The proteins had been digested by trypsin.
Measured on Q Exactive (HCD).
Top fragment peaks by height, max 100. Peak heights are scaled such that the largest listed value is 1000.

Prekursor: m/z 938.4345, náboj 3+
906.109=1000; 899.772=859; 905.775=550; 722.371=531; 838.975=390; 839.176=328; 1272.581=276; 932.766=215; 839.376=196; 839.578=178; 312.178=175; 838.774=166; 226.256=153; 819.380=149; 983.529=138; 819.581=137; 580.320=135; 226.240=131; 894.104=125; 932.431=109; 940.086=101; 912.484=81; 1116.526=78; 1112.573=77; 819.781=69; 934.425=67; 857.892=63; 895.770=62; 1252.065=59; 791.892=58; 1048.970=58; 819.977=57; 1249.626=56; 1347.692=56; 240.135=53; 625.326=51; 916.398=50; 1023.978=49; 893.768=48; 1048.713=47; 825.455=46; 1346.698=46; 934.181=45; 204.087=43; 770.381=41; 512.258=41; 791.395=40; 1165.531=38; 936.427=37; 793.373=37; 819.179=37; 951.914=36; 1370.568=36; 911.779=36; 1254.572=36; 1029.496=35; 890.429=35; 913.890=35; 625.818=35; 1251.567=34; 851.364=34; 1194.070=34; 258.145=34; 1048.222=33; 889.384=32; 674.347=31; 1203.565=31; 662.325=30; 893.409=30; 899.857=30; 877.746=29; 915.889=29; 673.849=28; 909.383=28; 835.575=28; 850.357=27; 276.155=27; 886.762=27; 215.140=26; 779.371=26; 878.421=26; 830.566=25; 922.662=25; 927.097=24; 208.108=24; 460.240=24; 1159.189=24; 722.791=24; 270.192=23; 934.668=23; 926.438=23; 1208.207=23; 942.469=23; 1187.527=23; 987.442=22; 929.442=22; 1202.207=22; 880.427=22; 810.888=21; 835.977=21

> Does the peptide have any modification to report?
Yes, specifically phosphorylation on S12.

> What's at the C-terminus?
R (arginine).

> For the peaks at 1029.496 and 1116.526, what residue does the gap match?
A difference of 87.030 is observed; it matches serine (S), residue mass 87.032.

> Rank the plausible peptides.
#1 IRDQQEATSSSS[+79.9663]PPHEASSLLAEHR	fairly high

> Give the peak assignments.
270.19: b2
312.18: y2
512.26: y4
625.33: y11++
673.85: y12++
674.35: y12++ M+1
722.37: y13++
770.38: b6
825.46: y7
851.36: b15++
905.78: parent-H3PO4+++
906.11: parent-H3PO4+++ M+1
912.48: y8
915.89: b16++
916.40: b16++ M+1
932.43: parent-H2O+++
932.77: parent-NH3+++
936.43: y17++
942.47: b8
983.53: y9
1029.50: b9
1112.57: y10
1116.53: b10
1203.57: b11
1249.63: y11
1251.57: b23++
1252.07: b23++ M+1
1272.58: b12-H3PO4
1346.70: y12
1347.69: y12 M+1
1370.57: b12

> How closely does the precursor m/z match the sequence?
The m/z should be 938.4332 in theory, so the error is +1.4 ppm.

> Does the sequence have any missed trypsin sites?
The missed-cleavage count is 1, with no cut after R2.